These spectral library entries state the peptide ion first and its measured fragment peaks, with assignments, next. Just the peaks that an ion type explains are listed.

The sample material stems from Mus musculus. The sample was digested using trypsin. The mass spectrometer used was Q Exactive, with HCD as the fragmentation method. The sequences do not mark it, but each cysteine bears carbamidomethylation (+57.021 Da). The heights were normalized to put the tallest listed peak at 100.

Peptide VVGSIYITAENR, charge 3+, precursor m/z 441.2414
-----
136.076 (100) Y immonium
590.289 (62) y5
175.119 (27) y1
489.241 (27) y4
171.149 (27) a2
289.161 (27) y2
258.145 (26) internal GSI
240.134 (19) internal GSI-H2O
703.378 (18) y6
418.206 (17) y3
325.188 (14) b4-H2O
272.136 (14) y2-NH3
199.144 (13) b2
866.437 (9) y7
848.426 (7) y7-H2O
-----
Certainty: almost certain, 99%